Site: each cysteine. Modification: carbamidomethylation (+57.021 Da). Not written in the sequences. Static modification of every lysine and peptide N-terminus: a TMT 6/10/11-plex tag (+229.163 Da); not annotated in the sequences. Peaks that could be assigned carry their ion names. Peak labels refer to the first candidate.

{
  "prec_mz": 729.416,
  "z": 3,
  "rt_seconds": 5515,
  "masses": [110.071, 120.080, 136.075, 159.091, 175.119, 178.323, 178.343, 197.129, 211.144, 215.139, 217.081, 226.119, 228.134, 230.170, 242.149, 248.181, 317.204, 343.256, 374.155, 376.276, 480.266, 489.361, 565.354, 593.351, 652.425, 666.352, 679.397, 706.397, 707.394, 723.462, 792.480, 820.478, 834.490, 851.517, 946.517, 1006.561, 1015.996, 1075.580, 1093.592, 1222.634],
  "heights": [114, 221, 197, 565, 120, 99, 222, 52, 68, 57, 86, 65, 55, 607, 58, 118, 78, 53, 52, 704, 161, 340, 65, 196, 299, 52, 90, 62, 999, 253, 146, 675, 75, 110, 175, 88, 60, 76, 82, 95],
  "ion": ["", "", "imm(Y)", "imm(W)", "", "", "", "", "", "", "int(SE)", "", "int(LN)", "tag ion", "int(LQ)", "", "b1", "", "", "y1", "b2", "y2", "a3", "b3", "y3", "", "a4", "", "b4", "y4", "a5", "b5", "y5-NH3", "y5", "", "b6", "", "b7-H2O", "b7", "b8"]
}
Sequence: SYLNIWSELQAYIK, probability 99%
Modified residues: only the fixed ones | Chemical formula: C98[13C]8H162N20[15N]2O27 | Calculated monoisotopic mass: 2185.2189 Da | Intensity explained: 79% | From protein: Adenylyl cyclase-associated protein 2 (CAP2, P40123) | Position in protein: 187-200 | Residues the ladder does not order: none

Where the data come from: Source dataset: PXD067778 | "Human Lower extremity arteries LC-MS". The sample was prepared from Homo sapiens. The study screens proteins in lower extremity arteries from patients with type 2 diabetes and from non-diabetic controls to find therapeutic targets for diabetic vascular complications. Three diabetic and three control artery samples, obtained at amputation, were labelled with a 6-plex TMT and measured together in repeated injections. Experimental condition: material: lower extremity artery. Digest: trypsin. Spectra were acquired by HCD fragmentation; the instrument was TripleTOF 5600.